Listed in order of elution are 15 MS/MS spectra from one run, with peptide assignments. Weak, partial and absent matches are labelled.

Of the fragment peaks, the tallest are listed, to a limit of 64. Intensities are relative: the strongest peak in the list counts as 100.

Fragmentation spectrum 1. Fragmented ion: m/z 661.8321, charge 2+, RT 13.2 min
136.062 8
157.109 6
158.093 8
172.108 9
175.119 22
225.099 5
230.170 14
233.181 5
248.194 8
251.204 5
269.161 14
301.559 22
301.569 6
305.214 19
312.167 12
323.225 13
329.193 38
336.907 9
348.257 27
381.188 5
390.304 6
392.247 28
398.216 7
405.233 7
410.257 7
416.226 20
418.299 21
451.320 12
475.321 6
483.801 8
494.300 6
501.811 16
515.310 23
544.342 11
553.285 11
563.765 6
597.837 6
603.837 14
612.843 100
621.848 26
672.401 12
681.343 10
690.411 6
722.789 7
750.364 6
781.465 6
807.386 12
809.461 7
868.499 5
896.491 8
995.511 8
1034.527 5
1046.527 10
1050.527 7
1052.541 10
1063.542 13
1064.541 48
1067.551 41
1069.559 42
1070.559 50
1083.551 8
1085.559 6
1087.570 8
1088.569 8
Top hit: [TMTpro]-LGS[Phospho]QHSPGR
Confidence: high, 99%
Ions assigned:
- y1-H2O, 157.109
- y1-NH3, 158.093
- y1, 175.119
- whole tag, 305.214
- y3-NH3, 312.167
- y3, 329.193
- a1, 390.304
- y4-H2O, 398.216
- b5-H3PO4++, 405.233
- y4, 416.226
- b1, 418.299
- b2, 475.321
- b3-H3PO4, 544.342
- y5, 553.285
- p-H3PO4++, 612.843
- b4-H3PO4, 672.401
- y6, 681.343
- y7-H3PO4, 750.364
- y8-H3PO4, 807.386
- b5-H3PO4, 809.461
- b6-H3PO4, 896.491

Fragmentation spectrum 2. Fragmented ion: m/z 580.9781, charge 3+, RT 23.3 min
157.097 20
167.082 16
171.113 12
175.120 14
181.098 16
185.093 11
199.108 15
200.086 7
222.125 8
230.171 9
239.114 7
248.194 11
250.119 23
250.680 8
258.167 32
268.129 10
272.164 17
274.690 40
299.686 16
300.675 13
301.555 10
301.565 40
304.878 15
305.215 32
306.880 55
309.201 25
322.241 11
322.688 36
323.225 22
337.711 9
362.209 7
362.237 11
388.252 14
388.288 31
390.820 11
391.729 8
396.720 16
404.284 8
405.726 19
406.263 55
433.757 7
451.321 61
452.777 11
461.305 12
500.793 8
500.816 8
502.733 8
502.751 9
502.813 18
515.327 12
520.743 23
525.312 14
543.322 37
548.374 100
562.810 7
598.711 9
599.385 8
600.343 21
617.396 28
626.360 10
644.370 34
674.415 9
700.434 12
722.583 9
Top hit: [TMTpro]-THTPSPTS[Phospho]PK[TMTpro]
Confidence: medium, 80%
Other possibilities: [TMTpro]-THTPS[Phospho]PTSPK[TMTpro] (very low, 15%)
Positional isomers that this scan does not fully resolve.
Ions assigned under the best match:
- PS-CO internal, 157.097
- PS-H2O internal, 167.082
- TP-CO internal, 171.113
- TP-H2O internal, 181.098
- PS internal, 185.093
- TP internal, 199.108
- HT internal, 239.114
- b2++, 272.164
- y2++, 274.690
- whole tag, 305.215
- y3-H3PO4++, 309.201
- b3++, 322.688
- b4-H2O++, 362.209
- b5-H2O++, 405.726
- b1, 406.263
- y1, 451.321
- a2, 515.327
- b2-H2O, 525.312
- b2, 543.322
- y2, 548.374
- y3-H3PO4, 617.396
- b3-H2O, 626.360
- b3, 644.370

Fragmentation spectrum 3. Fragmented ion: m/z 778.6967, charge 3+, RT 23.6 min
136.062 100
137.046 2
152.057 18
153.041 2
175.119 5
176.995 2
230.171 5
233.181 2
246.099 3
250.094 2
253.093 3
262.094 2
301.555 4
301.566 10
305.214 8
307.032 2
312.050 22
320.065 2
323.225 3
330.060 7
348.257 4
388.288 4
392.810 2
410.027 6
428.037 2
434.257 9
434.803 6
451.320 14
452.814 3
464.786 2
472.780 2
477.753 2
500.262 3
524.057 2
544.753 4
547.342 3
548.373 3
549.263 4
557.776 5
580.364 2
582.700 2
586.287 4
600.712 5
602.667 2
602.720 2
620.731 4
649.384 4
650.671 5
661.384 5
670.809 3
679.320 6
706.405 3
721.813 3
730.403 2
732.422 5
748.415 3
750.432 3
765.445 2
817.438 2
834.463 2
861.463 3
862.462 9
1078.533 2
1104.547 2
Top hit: [TMTpro]-ELNSNHDGADETS[Phospho]EK[TMTpro]
Confidence: medium, 80%
Other possibilities: [TMTpro]-ELNSNHDGADET[Phospho]SEK[TMTpro] (very low, 15%)
Positional isomers that this scan does not fully resolve.
Ions assigned under the best match:
- whole tag, 305.214
- b1, 434.257
- y1, 451.320
- b6++, 500.262
- b2, 547.342
- b7-NH3++, 549.263
- b7++, 557.776
- y2, 580.364
- b8++, 586.287
- y3-H3PO4, 649.384
- b3, 661.384
- b10-NH3++, 670.809
- b10++, 679.320
- b4-H2O, 730.403
- b4, 748.415
- y4-H3PO4, 750.432
- a5, 834.463
- b5, 862.462

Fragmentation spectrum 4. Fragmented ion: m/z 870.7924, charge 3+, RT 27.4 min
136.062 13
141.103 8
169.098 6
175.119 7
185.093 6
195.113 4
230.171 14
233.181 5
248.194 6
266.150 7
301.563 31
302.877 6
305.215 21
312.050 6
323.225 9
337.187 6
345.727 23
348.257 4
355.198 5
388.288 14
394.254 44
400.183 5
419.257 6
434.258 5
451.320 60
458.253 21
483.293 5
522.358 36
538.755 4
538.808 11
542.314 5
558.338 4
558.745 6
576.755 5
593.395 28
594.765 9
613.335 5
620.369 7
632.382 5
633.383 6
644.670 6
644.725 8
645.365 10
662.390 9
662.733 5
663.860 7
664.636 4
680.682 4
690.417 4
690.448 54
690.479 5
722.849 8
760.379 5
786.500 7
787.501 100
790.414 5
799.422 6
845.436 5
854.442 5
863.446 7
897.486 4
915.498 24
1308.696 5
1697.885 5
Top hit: [TMTpro]-NSRPSS[Phospho]PVNTPSSQPPAAK[TMTpro]
Confidence: fairly high, 85%
Other possibilities: [TMTpro]-NSRPS[Phospho]SPVNTPSSQPPAAK[TMTpro] (very low, 15%)
Positional isomers that this scan does not fully resolve.
Ions assigned under the best match:
- PA-CO internal, 141.103
- PA internal, 169.098
- PS internal, 185.093
- PP internal, 195.113
- PPA internal, 266.150
- whole tag, 305.215
- PPAA internal, 337.187
- y4++, 345.727
- y5++, 394.254
- NTPS internal, 400.183
- b1, 419.257
- y1, 451.320
- b6-H3PO4++, 458.253
- y2, 522.358
- y3, 593.395
- b9-H3PO4++, 613.335
- b3-NH3, 645.365
- b3, 662.390
- b10-H3PO4++, 663.860
- y4, 690.448
- y5, 787.501
- b13-H3PO4++, 799.422
- b14-H3PO4++, 863.446
- b6-H3PO4, 915.498

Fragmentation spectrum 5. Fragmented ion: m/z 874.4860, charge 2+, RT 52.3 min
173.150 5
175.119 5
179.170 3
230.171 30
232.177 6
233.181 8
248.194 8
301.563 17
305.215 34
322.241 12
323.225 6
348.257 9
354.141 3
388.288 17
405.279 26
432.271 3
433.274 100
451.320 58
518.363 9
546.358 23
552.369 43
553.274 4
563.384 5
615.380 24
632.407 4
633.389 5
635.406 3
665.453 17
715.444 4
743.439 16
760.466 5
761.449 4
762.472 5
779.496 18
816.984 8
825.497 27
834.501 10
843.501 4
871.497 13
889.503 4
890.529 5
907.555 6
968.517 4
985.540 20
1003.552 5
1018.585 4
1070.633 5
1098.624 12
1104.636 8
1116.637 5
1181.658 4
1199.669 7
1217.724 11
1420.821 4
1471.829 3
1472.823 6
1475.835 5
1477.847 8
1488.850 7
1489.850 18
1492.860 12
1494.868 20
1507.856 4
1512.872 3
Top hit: [TMTpro]-QLS[Phospho]QQNLTK[TMTpro]
Confidence: high, 99%
Ions assigned:
- whole tag, 305.215
- a1, 405.279
- b1, 433.274
- y1, 451.320
- a2, 518.363
- b2, 546.358
- y2, 552.369
- b3-H3PO4, 615.380
- y3, 665.453
- b4-H3PO4, 743.439
- y4-NH3, 762.472
- y4, 779.496
- p-H3PO4++, 825.497
- b5-H3PO4, 871.497
- y5-NH3, 890.529
- y5, 907.555
- b6-H3PO4, 985.540
- y6-NH3, 1018.585
- b7-H3PO4, 1098.624
- y7-H3PO4, 1104.636
- b8-H3PO4, 1199.669
- y8-H3PO4, 1217.724

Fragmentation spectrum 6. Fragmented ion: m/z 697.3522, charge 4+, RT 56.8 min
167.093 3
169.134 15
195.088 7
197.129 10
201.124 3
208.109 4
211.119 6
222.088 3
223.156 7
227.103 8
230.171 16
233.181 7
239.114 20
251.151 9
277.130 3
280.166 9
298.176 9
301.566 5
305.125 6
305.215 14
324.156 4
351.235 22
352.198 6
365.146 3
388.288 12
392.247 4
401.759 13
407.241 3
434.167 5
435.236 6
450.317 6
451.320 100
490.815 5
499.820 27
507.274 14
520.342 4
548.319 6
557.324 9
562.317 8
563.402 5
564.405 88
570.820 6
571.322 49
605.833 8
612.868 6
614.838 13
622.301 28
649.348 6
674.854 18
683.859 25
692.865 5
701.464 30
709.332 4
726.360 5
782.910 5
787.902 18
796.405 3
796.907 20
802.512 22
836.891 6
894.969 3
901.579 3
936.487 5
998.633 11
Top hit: [TMTpro]-SDDSK[TMTpro]S[Phospho]SS[Phospho]PEPVTHLK[TMTpro]
Confidence: low, 50%
Other possibilities: [TMTpro]-SDDSK[TMTpro]SS[Phospho]S[Phospho]PEPVTHLK[TMTpro] (very low, 35%); [TMTpro]-SDDS[Phospho]K[TMTpro]SSS[Phospho]PEPVTHLK[TMTpro] (very low, 10%)
Positional isomers that this scan does not fully resolve.
Ions assigned under the best match:
- PV-CO internal, 169.134
- PV internal, 197.129
- VT internal, 201.124
- TH-CO internal, 211.119
- HL-CO internal, 223.156
- PE internal, 227.103
- TH internal, 239.114
- HL internal, 251.151
- PVT-H2O internal, 280.166
- PVT internal, 298.176
- whole tag, 305.215
- PEP internal, 324.156
- y3++, 351.235
- THL internal, 352.198
- b1, 392.247
- y4++, 401.759
- PVTH internal, 435.236
- y1, 451.320
- y6-H2O++, 490.815
- y6++, 499.820
- b2, 507.274
- SK[TMTpro] internal, 520.342
- PVTHL internal, 548.319
- b5-H2O++, 562.317
- y2, 564.405
- b5++, 571.322
- b6-H3PO4++, 605.833
- y8++, 612.868
- b3, 622.301
- b7-H3PO4++, 649.348
- y3, 701.464
- b4, 709.332
- y4, 802.512
- y5, 901.579
- y6, 998.633

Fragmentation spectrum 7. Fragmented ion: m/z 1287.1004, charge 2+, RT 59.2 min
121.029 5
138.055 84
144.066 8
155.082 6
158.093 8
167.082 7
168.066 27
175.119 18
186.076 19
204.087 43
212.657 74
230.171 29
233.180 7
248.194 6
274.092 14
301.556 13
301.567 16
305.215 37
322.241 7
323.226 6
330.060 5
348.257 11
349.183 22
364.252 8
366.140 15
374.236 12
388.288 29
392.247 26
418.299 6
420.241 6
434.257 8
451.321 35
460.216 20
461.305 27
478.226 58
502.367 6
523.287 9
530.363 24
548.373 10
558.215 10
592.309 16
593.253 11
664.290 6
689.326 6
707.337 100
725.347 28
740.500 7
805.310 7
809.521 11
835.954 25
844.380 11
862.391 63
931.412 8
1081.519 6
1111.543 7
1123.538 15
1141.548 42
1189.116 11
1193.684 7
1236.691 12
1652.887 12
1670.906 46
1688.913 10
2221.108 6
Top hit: [TMTpro]-SMS[Phospho]DPK[TMTpro]PLS[Phospho]PTADESSR
Confidence: high, 99%
Ions assigned:
- y1-NH3, 158.093
- y1, 175.119
- whole tag, 305.215
- y3, 349.183
- a1, 364.252
- b1, 392.247
- y4-H2O, 460.216
- y4, 478.226
- PK[TMTpro]-CO internal, 502.367
- b2, 523.287
- PK[TMTpro] internal, 530.363
- b3-H3PO4, 592.309
- y5, 593.253
- y6, 664.290
- b4-H3PO4, 707.337
- PK[TMTpro]PL internal, 740.500
- b4, 805.310
- y13-H3PO4++, 835.954
- y8-H2O, 844.380
- y8, 862.391
- y9-H3PO4, 931.412
- y11-H3PO4, 1141.548
- b6-H3PO4, 1236.691
- y13-H3PO4, 1670.906

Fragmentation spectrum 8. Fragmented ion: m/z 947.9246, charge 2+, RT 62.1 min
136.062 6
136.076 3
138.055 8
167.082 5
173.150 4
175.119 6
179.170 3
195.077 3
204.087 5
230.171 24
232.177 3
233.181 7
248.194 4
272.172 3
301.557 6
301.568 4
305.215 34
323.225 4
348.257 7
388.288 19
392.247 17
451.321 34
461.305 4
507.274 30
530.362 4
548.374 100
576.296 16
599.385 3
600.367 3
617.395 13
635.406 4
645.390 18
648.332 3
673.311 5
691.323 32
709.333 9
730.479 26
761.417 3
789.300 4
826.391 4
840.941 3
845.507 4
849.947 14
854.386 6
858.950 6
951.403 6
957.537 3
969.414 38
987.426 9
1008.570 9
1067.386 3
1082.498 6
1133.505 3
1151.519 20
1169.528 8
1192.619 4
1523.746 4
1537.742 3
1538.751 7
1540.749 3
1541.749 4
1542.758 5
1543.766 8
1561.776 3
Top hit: [TMTpro]-SDS[Phospho]DYDLS[Phospho]PK[TMTpro]
Confidence: high, 99%
Ions assigned:
- Y immonium, 136.076
- whole tag, 305.215
- b1, 392.247
- y1, 451.321
- b2, 507.274
- y2-H2O, 530.362
- y2, 548.374
- b3-H3PO4, 576.296
- y3-H3PO4, 617.395
- b4-H3PO4, 691.323
- y4-H3PO4, 730.479
- b4, 789.300
- y5-H3PO4, 845.507
- b5-H3PO4, 854.386
- b6-H3PO4, 969.414
- y6-H3PO4, 1008.570
- b6, 1067.386
- b7-H3PO4, 1082.498

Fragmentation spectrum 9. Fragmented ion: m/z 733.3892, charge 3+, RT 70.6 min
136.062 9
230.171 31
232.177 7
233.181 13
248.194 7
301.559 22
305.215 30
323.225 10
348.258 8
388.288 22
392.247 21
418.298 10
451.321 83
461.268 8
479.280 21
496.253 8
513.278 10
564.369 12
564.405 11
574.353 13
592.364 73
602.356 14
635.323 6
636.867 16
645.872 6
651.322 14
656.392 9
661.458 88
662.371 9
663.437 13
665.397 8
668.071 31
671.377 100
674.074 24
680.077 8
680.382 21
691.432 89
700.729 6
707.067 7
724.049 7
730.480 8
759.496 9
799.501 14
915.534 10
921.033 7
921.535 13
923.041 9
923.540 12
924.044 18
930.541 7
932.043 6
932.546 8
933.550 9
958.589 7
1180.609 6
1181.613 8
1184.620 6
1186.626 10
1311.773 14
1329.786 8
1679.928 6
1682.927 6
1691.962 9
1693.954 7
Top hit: [TMTpro]-SSLVPSTARS[Phospho]S[Phospho]PIK[TMTpro]
Confidence: fairly high, 95%
Ions assigned:
- whole tag, 305.215
- b1, 392.247
- y1, 451.321
- b2-H2O, 461.268
- b2, 479.280
- PSTAR internal, 513.278
- a3, 564.369
- y2, 564.405
- b3-H2O, 574.353
- b3, 592.364
- b9++, 602.356
- b10-H3PO4++, 636.867
- y3, 661.458
- a4, 663.437
- b4, 691.432
- p-H3PO4+++, 700.729
- y4-H3PO4, 730.480

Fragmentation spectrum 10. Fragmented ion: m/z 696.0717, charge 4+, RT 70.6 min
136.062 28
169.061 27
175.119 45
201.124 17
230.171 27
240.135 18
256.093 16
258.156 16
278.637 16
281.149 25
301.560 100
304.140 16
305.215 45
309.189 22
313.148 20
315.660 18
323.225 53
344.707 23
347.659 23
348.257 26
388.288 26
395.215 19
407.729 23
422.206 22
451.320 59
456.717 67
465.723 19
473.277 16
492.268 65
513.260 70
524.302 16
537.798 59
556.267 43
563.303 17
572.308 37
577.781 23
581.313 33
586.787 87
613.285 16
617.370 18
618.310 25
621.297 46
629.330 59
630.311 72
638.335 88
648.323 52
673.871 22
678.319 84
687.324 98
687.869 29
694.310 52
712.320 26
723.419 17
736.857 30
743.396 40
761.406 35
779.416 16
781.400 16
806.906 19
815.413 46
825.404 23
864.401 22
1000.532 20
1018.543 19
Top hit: [TMTpro]-RSS[Phospho]AGSLESNVEGSIISS[Phospho]PHM[Oxidation]R
Confidence: low, 60%
Other possibilities: [TMTpro]-RS[Phospho]SAGSLESNVEGSIISS[Phospho]PHM[Oxidation]R (very low, 35%)
Positional isomers that this scan does not fully resolve.
Ions assigned under the best match:
- y1, 175.119
- SL internal, 201.124
- y2-CH4SO, 258.156
- y4++, 278.637
- whole tag, 305.215
- b3-H3PO4++, 309.189
- y5-H3PO4++, 313.148
- b4-H3PO4++, 344.707
- y3-CH4SO, 395.215
- b5++, 422.206
- b6-H2O++, 456.717
- b6++, 465.723
- b7-H3PO4++, 473.277
- y4-CH4SO, 492.268
- b7-H2O++, 513.260
- b8-H3PO4++, 537.798
- y4, 556.267
- b8-H2O++, 577.781
- b9-H3PO4++, 581.313
- b8++, 586.787
- b3-H3PO4, 617.370
- b9-H2O++, 621.297
- b10-H3PO4++, 638.335
- b10-H2O++, 678.319
- b10++, 687.324
- b11-H3PO4++, 687.869
- y6-H3PO4, 712.320
- b11++, 736.857
- b14-H2O++, 864.401

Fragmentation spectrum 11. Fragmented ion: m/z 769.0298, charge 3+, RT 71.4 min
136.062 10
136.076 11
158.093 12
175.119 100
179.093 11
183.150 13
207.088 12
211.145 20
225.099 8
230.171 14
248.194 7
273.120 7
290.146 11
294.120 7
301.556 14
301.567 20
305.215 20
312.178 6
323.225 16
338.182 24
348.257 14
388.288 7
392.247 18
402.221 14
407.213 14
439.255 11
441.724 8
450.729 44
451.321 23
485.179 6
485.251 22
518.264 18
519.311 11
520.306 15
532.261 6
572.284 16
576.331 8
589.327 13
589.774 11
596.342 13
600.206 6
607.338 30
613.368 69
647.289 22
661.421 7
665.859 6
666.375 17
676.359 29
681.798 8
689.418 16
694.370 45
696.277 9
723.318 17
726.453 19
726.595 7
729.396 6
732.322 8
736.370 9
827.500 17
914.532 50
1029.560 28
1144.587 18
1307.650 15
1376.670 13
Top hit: [TMTpro]-SQSSHS[Phospho]YDDSTLPLIDR
Confidence: fairly high, 90%
Other possibilities: [TMTpro]-SQSS[Phospho]HSYDDSTLPLIDR (very low, 5%)
Positional isomers that this scan does not fully resolve.
Ions assigned under the best match:
- Y immonium, 136.076
- y1-NH3, 158.093
- y1, 175.119
- LP-CO internal, 183.150
- SH-H2O internal, 207.088
- LP internal, 211.145
- SH internal, 225.099
- y2-NH3, 273.120
- y2, 290.146
- whole tag, 305.215
- b1, 392.247
- b5-H2O++, 407.213
- PLID internal, 439.255
- b6-H3PO4++, 450.729
- b2, 520.306
- b7-H3PO4++, 532.261
- b3-H2O, 589.327
- b8-H3PO4++, 589.774
- y5-NH3, 596.342
- b3, 607.338
- y5, 613.368
- b9-H3PO4++, 647.289
- a4, 666.375
- b4-H2O, 676.359
- b4, 694.370
- b9++, 696.277
- y6, 726.453
- p-H3PO4+++, 736.370
- y7, 827.500
- y8, 914.532
- y9, 1029.560
- y10, 1144.587
- y11, 1307.650
- y12-H3PO4, 1376.670

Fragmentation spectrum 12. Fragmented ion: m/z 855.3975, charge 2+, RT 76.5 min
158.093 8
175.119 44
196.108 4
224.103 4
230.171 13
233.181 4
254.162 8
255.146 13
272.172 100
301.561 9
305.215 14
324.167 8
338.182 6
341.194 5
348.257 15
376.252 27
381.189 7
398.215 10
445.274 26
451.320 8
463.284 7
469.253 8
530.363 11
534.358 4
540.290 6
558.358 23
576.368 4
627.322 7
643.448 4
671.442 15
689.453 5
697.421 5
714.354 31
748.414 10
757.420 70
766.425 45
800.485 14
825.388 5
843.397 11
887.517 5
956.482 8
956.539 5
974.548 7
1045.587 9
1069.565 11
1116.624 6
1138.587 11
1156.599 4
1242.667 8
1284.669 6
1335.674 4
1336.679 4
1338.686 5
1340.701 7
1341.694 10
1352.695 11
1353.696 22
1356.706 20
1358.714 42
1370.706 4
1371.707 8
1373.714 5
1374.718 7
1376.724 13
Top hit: [TMTpro]-AS[Phospho]LLESSAAGS[Phospho]PR
Confidence: high, 99%
Ions assigned:
- y1-NH3, 158.093
- y1, 175.119
- y2-H2O, 254.162
- y2-NH3, 255.146
- y2, 272.172
- whole tag, 305.215
- y3-H3PO4, 341.194
- a1, 348.257
- b1, 376.252
- y4-H3PO4, 398.215
- b2-H3PO4, 445.274
- y5-H3PO4, 469.253
- y6-H3PO4, 540.290
- b3-H3PO4, 558.358
- y7-H3PO4, 627.322
- b4-H3PO4, 671.442
- y8-H3PO4, 714.354
- b5-H3PO4, 800.485
- y9-H3PO4, 843.397
- b6-H3PO4, 887.517
- y10-H3PO4, 956.482
- b7-H3PO4, 974.548
- b8-H3PO4, 1045.587
- y11-H3PO4, 1069.565
- b9-H3PO4, 1116.624

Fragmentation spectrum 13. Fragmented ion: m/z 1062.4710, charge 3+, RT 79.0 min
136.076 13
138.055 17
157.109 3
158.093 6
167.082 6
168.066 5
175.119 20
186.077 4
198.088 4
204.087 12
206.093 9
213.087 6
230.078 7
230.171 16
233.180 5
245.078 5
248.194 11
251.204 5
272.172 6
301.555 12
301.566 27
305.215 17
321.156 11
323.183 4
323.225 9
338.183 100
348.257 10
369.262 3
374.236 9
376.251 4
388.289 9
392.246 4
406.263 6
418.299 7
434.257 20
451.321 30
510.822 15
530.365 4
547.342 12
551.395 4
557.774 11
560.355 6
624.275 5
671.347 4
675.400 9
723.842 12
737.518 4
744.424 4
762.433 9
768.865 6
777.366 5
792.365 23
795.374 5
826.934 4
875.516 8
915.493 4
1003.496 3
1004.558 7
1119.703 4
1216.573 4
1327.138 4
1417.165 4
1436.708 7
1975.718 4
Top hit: [TMTpro]-EIQSLETSEDQLS[Phospho]EPRS[Phospho]PANGDYR
Confidence: fairly high, 90%
Other possibilities: [TMTpro]-EIQSLETS[Phospho]EDQLSEPRS[Phospho]PANGDYR (very low, 5%)
Positional isomers that this scan does not fully resolve.
Ions assigned under the best match:
- Y immonium, 136.076
- y1-H2O, 157.109
- y1-NH3, 158.093
- y1, 175.119
- ED internal, 245.078
- whole tag, 305.215
- y2-NH3, 321.156
- y2, 338.183
- a1, 406.263
- b1, 434.257
- b2, 547.342
- y10-H3PO4++, 557.774
- y5, 624.275
- b3, 675.400
- b4-H2O, 744.424
- b4, 762.433
- y7, 792.365
- b5, 875.516
- b6, 1004.558
- b10, 1436.708

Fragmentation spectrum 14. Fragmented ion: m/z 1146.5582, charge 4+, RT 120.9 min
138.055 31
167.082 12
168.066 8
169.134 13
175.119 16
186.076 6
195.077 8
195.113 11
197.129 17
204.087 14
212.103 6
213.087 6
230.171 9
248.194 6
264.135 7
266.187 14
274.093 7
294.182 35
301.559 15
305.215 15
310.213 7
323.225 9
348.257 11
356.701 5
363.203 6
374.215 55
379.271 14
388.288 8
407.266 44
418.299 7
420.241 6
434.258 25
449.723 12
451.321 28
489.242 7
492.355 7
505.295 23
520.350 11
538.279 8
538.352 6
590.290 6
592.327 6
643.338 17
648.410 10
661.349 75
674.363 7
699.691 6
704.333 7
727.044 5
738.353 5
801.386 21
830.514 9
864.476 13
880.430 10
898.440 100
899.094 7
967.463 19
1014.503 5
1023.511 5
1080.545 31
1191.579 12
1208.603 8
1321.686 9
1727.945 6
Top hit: [TMTpro]-EASS[Phospho]PPTHIQLQEEM[Oxidation]EPVEGPAPPVLIQLS[Phospho]PPNTDAGAR
Confidence: fairly high, 90%
Ions assigned:
- PV-CO internal, 169.134
- y1, 175.119
- PP internal, 195.113
- PV internal, 197.129
- PN internal, 212.103
- PPV internal, 294.182
- whole tag, 305.215
- PVL internal, 310.213
- PAPP internal, 363.203
- y4, 374.215
- PPVL internal, 407.266
- b1, 434.258
- y9++, 449.723
- y5, 489.242
- b2, 505.295
- PPVLI internal, 520.350
- y6, 590.290
- b3, 592.327
- PPVLIQ internal, 648.410
- b4-H3PO4, 661.349
- PPTHIQ internal, 674.363
- y7, 704.333
- y8, 801.386
- y17-H3PO4++, 864.476
- y9-H2O, 880.430
- y9, 898.440
- y10-H3PO4, 967.463
- y11-H3PO4, 1080.545
- y12-H3PO4, 1208.603
- y13-H3PO4, 1321.686
- y17-H3PO4, 1727.945

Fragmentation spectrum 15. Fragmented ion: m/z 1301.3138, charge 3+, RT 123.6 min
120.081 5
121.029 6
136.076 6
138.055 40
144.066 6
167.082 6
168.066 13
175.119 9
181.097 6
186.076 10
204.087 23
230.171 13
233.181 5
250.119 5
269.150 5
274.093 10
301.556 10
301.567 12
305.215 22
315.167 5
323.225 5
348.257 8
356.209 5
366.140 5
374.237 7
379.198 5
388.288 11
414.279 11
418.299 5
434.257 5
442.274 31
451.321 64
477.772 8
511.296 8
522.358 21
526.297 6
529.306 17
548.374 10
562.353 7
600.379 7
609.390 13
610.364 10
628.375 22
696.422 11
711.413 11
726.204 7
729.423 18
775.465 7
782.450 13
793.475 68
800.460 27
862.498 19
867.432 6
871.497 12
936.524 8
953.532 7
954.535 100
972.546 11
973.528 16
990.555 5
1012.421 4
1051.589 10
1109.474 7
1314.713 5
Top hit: [TMTpro]-HSVTAAT[Phospho]PPPSPTSGESGDLLSNLLQS[Phospho]PSSAK[TMTpro]
Confidence: low, 60%
Other possibilities: [TMTpro]-HSVTAATPPPS[Phospho]PTSGESGDLLSNLLQS[Phospho]PSSAK[TMTpro] (very low, 15%); [TMTpro]-HSVTAATPPPSPTSGESGDLLS[Phospho]NLLQS[Phospho]PSSAK[TMTpro] (very low, 10%)
Positional isomers that this scan does not fully resolve.
Ions assigned under the best match:
- whole tag, 305.215
- LSN internal, 315.167
- b4-H2O++, 356.209
- PPPS internal, 379.198
- a1, 414.279
- b1, 442.274
- y1, 451.321
- b7-H3PO4++, 477.772
- b2-H2O, 511.296
- y2, 522.358
- b8-H3PO4++, 526.297
- b2, 529.306
- a3, 600.379
- y3, 609.390
- b3-H2O, 610.364
- b3, 628.375
- y4, 696.422
- b4-H2O, 711.413
- b4, 729.423
- y5-H2O, 775.465
- b5-H2O, 782.450
- y5, 793.475
- b5, 800.460
- y6-H3PO4, 862.498
- b6, 871.497
- b7-H3PO4, 954.535
- y7-H3PO4, 990.555
- b8-H3PO4, 1051.589
- y9, 1314.713

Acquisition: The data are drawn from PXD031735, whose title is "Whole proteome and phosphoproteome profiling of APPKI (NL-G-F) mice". Sample origin: Mus musculus. Recorded for this sample: material: brain. Digestion: trypsin. Peptides were fragmented with HCD and the spectra were recorded on Q Exactive HF.